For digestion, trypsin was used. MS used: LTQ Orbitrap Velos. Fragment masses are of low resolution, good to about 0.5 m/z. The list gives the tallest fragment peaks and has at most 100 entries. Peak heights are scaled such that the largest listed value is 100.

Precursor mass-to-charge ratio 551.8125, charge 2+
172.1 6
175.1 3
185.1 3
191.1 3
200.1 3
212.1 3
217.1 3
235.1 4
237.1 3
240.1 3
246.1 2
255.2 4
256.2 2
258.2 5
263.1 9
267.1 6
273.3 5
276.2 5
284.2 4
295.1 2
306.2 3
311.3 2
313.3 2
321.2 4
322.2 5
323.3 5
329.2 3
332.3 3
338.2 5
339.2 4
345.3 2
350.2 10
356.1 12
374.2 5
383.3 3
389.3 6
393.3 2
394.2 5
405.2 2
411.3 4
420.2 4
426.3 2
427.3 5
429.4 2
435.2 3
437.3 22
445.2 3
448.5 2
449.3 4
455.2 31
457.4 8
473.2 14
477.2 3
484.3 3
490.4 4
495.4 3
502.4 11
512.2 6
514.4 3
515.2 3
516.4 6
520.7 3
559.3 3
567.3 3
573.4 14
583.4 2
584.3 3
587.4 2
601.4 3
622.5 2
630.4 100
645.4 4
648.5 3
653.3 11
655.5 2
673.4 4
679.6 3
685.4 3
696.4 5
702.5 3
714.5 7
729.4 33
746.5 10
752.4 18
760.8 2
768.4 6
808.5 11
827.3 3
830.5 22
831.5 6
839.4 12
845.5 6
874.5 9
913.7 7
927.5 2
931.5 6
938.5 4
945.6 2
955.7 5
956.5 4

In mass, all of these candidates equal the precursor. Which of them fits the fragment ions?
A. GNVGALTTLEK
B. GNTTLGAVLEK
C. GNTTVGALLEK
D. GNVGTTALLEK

Choose C, GNTTVGALLEK.

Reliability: confident, 99%
Ion assignments:
630.4 → y6+
729.4 → y7+
455.2 → b5-H2O+
830.5 → y8+
473.2 → b5+
573.4 → y5+
356.1 → b4-H2O+
502.4 → y4+
714.5 → b8+
172.1 → b2+
389.3 → y3+
512.2 → b6-H2O+
931.5 → y9+
831.5 → y8+ isotope
374.2 → b4+
276.2 → y2+
696.4 → b8-H2O+
258.2 → y2-H2O+
255.2 → b3-H2O+
584.3 → b7-NH3+
484.3 → y4-H2O+
601.4 → b7+
583.4 → b7-H2O+